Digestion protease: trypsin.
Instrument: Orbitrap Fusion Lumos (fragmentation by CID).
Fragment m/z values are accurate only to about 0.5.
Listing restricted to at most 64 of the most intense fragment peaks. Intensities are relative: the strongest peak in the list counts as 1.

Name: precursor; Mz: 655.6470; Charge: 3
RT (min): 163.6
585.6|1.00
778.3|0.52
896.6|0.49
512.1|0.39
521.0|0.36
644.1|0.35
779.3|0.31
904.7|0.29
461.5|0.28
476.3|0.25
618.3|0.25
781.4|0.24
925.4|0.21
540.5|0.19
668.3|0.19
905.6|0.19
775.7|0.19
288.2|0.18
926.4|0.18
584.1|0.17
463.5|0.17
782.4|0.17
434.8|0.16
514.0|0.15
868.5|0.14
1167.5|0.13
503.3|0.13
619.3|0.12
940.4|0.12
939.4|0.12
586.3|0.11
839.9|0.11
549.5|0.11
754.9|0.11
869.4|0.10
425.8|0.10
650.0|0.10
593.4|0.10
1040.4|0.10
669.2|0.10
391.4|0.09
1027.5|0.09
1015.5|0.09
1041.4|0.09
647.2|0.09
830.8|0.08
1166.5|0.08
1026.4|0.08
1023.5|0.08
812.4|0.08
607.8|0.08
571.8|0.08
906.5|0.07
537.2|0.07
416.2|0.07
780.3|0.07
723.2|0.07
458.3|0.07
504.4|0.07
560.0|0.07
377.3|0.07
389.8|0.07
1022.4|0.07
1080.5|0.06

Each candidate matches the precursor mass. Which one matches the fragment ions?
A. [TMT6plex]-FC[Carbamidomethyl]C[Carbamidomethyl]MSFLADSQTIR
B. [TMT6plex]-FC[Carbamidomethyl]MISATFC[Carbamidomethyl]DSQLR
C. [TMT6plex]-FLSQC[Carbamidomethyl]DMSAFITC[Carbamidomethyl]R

The answer is [TMT6plex]-FC[Carbamidomethyl]MISATFC[Carbamidomethyl]DSQLR, option B. Matched b and y ion counts: 3 for A, 18 for B and 2 for C.

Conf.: 99%
Peaks accounted for: y2 (288.2), b1 (377.3), y6++ (389.8), y3 (416.2), y7++ (463.5), y4 (503.3), b7-H2O++ (512.1), y8++ (514.0), b7++ (521.0), b2 (537.2), y9++ (549.5), b8-H2O++ (585.6), y5 (618.3), y5 iso1 (619.3), b3 (668.3), b3 iso1 (669.2), y6 (778.3), y6 iso1 (779.3), b4 (781.4), b5 (868.5), b5 iso1 (869.4), y7 (925.4), b6 (939.4), b7-H2O (1022.4), y8 (1026.4), b7 (1040.4), y9-NH3 (1080.5), y10-H2O (1166.5), y10-NH3 (1167.5)